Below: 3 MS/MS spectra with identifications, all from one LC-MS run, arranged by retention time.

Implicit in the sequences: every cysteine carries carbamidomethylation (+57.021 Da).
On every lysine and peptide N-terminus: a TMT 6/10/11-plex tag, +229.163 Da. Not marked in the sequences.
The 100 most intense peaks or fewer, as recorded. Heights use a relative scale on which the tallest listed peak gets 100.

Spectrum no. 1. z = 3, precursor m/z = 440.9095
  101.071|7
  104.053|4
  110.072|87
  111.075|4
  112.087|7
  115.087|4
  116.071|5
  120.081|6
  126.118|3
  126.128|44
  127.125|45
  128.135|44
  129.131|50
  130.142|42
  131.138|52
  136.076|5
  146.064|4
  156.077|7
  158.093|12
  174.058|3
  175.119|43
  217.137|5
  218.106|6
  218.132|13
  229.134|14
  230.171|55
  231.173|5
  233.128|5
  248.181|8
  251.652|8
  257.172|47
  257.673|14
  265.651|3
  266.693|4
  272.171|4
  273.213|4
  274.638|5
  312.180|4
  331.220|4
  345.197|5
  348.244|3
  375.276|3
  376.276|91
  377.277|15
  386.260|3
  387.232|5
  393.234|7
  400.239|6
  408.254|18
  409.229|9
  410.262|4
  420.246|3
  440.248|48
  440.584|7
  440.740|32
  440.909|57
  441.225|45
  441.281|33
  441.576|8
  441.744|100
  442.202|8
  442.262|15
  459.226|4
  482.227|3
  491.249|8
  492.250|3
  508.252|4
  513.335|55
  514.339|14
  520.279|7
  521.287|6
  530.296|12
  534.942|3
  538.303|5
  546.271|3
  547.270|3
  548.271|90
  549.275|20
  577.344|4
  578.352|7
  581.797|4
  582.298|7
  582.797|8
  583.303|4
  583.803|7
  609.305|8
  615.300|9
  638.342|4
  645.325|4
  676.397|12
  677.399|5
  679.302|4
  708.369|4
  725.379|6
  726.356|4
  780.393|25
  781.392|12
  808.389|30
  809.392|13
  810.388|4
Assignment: TCGPYHK, 99%
Molecular formula: C53[13C]8H95N13[15N]2O15S | Precursor error: +0.4 ppm | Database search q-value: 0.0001 | Protein: Large ribosomal subunit protein mL38 (Mrpl38, Q5PQN9)
Assigned peaks: 376.276 y1, 548.271 b3, 110.072 immonium H, 440.909 prec(3+), 513.335 y2, 230.171 intact tag, 131.138 reporter ion, 129.131 reporter ion, 257.172 y2(2+), 127.125 reporter ion, 126.128 reporter ion, 128.135 reporter ion, 130.142 reporter ion, 808.389 b5, 780.393 a5, 549.275 b3+i, 377.277 y1+i, 257.673 y2(2+)+i, 514.339 y2+i, 809.392 b5+i, 676.397 y3, 781.392 a5+i, 491.249 b2, 520.279 a3, 231.173 intact tag+i, 136.076 immonium Y, 387.232 y4(2+), 677.399 y3+i, 331.220 b1, 645.325 b4, 810.388 b5+2i, 111.075 immonium H+i, 126.118 reporter ion, 492.250 b2+i

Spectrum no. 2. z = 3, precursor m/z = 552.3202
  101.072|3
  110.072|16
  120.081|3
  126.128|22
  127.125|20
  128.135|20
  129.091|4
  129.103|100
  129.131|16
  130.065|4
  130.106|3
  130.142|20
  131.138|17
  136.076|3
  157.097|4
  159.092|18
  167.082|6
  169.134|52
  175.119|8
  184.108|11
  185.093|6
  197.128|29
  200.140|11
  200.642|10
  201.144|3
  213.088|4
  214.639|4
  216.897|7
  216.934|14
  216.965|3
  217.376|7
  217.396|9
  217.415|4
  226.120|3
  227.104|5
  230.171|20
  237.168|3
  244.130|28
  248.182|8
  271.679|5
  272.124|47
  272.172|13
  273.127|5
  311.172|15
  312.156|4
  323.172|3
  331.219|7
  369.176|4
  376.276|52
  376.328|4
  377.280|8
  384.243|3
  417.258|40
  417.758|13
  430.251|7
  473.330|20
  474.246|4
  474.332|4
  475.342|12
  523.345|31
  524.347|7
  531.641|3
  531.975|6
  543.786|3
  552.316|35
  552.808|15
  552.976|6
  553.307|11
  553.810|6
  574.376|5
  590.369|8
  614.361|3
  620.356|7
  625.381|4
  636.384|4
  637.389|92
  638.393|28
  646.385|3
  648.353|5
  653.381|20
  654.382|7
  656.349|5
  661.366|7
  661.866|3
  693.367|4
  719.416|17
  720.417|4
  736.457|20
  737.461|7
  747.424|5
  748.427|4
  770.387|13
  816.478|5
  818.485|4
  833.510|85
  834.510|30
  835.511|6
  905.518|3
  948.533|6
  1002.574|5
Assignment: TPPQPSVEDVK, 90%
Molecular formula: C68[13C]8H125N15[15N]2O23 | Precursor error: +2.7 ppm | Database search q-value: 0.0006 | Protein: Dmx-like 2 (Dmxl2, F1M3W5)
Assigned peaks: 376.276 y1, 552.316 prec(3+), 126.128 reporter ion, 130.142 reporter ion, 230.171 intact tag, 128.135 reporter ion, 653.381 b4, 127.125 reporter ion, 719.416 y4, 131.138 reporter ion, 129.131 reporter ion, 475.342 y2, 377.280 y1+i, 590.369 y3, 331.219 b1, 654.382 b4+i, 1002.574 y7, 818.485 y5, 720.417 y4+i, 101.072 immonium Q, 905.518 y6

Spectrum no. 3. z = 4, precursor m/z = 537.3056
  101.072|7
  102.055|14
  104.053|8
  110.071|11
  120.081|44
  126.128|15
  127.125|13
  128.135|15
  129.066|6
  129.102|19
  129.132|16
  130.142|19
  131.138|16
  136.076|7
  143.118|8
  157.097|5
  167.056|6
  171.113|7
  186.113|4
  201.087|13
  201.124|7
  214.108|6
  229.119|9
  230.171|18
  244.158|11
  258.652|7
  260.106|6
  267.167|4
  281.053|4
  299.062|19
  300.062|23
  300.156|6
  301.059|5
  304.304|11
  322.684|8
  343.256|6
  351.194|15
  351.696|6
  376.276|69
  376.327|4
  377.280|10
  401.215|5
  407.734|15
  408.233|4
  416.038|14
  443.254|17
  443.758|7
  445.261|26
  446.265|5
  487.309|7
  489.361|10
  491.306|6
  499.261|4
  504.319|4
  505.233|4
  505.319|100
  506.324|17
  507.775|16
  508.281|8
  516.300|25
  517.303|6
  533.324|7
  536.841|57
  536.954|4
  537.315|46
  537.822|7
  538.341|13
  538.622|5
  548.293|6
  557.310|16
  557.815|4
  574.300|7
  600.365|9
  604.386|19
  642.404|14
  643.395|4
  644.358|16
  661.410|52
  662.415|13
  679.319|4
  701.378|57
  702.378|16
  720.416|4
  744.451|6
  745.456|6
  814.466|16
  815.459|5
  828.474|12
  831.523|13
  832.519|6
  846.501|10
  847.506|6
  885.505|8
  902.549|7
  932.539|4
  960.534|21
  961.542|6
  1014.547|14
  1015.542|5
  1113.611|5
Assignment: SGAAQGLAEVMAGLGVEK, 99%
Molecular formula: C87[13C]8H162N22[15N]2O29S | Precursor error: +3.0 ppm | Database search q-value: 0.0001
Assigned peaks: 505.319 y2, 376.276 y1, 701.378 b6, 661.410 y4, 445.261 b3, 516.300 b4, 604.386 y3, 130.142 reporter ion, 129.102 int. GV-CO, 230.171 intact tag, 506.324 y2+i, 702.378 b6+i, 814.466 b7, 129.132 reporter ion, 644.358 b5, 131.138 reporter ion, 126.128 reporter ion, 128.135 reporter ion, 1014.547 b9, 102.055 immonium E, 831.523 y6, 201.087 int. AE, 127.125 reporter ion, 662.415 y4+i, 244.158 y2-H2O(2+), 377.280 y1+i, 229.119 int. EV, 143.118 int. GL-CO, 885.505 b8, 104.053 immonium M, 487.309 y2-H2O, 101.072 immonium Q, 902.549 y7, 171.113 int. GL, 201.124 int. EV-CO, 832.519 y6+i, 300.156 int. AEV, 517.303 b4+i, 260.106 int. MAG, 129.066 int. GA, 1015.542 b9+i, 157.097 int. GV, 446.265 b3+i, 1113.611 b10, 643.395 y4-H2O

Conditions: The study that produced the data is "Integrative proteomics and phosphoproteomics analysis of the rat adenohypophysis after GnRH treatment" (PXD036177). The material is from Rattus norvegicus. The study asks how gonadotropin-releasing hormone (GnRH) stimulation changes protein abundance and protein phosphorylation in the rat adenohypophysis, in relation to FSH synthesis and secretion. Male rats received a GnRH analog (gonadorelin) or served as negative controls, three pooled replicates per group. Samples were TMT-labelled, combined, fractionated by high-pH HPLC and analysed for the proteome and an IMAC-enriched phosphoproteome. Sample details: material: adenohypophysis; multiplexed conditions: negative control and GnRH (gonadorelin) treated. Proteolysis: trypsin. Data were collected with HCD fragmentation on Q Exactive HF.